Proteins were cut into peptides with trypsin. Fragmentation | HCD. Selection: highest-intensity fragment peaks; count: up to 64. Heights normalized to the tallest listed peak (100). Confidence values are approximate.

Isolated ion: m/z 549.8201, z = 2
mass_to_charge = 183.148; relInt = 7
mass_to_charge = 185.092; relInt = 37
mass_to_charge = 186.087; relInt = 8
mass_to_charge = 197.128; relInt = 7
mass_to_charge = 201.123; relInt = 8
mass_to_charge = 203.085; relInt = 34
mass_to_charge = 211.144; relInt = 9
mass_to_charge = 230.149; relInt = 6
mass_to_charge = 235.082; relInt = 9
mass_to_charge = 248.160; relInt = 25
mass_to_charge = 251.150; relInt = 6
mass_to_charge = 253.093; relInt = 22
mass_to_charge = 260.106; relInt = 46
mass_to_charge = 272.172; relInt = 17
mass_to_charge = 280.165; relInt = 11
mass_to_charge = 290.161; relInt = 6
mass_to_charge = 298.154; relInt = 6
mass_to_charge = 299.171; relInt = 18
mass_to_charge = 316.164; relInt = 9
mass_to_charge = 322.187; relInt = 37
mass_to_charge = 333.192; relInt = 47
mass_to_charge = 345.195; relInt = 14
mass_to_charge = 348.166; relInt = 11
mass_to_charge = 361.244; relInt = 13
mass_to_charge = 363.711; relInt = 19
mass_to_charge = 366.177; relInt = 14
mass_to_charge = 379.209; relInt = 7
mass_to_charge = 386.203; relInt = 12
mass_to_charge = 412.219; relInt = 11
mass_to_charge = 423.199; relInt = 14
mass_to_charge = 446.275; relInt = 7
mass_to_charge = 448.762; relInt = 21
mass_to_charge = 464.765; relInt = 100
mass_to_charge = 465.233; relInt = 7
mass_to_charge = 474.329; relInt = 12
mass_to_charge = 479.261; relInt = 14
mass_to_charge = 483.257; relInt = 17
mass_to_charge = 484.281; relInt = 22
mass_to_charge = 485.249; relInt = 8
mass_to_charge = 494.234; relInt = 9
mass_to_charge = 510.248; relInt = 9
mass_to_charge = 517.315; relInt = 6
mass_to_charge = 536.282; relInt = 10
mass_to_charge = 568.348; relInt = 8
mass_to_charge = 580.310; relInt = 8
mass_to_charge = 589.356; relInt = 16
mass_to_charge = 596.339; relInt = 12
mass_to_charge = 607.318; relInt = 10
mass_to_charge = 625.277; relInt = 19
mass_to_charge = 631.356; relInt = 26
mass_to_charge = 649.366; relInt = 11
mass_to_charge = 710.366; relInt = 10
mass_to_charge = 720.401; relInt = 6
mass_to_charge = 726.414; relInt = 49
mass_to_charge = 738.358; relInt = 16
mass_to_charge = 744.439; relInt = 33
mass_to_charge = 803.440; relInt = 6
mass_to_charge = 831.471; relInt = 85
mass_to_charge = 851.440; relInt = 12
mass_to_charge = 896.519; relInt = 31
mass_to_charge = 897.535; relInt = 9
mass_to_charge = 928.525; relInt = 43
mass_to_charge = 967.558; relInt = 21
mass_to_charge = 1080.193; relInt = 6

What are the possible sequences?
1) GIPSINALWK - confident

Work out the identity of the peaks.
299.171 -> internal-INA, 316.164 -> y2-17, 333.192 -> y2, 386.203 -> internal-SINA, 412.219 -> internal-PSIN, 446.275 -> y3, 464.765 -> y8(2+), 483.257 -> internal-PSINA, 485.249 -> internal-NALW, 517.315 -> y4, 596.339 -> internal-PSINAL, 631.356 -> y5, 744.439 -> y6, 831.471 -> y7, 928.525 -> y8

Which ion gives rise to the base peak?
The ion observed at m/z 464.765 is y8(2+). It represents the last 8 residues (PSINALWK), charge 2+.

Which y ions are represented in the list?
y2, y3, y4, y5, y6, y7 and y8.

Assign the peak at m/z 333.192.
At m/z 333.192: y2, corresponding to the last 2 residues (WK), charge 1+.